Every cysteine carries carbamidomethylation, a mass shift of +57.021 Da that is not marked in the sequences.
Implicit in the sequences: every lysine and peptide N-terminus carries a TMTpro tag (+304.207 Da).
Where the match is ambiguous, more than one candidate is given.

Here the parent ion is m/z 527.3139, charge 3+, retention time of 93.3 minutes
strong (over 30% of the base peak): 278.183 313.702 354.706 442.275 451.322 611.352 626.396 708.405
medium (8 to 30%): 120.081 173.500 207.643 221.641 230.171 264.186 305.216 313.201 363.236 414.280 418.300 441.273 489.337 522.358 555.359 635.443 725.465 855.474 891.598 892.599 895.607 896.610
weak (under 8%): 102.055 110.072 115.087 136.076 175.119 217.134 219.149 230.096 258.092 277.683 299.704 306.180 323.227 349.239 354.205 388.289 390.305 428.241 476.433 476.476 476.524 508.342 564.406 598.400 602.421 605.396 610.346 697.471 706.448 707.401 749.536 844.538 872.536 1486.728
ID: HIAVFPCK
Reliability: confident
Next best: n/a
Elemental formula: C61[13C]14H120N14[15N]4O16S
Precursor mass error: -0.2 ppm
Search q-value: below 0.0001
Protein: Eukaryotic translation initiation factor 5B (Eif5b, Q05D44)
Protein's organism: Mus musculus
Observed mass: 1578.920 Da
Order taken from the database: none
Interpreted peaks:
313.70: b3++
442.28: b1+
708.41: y3+
278.18: b2++
451.32: y1+
354.71: y3++
626.40: b3+
611.35: y2+
363.24: b4++
120.08: Imm-F
555.36: b2+
725.47: b4+
221.64: b1++
414.28: a1+
305.22: intact tag
855.47: y4+
306.18: y2++
110.07: Imm-H
428.24: y4++
230.10: internal PC-CO
697.47: a4+
872.54: b5+
258.09: internal PC
598.40: a3+
844.54: a5+

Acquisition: Source species: Mus musculus. Cleavage enzyme: trypsin. Acquired on Orbitrap Fusion with HCD.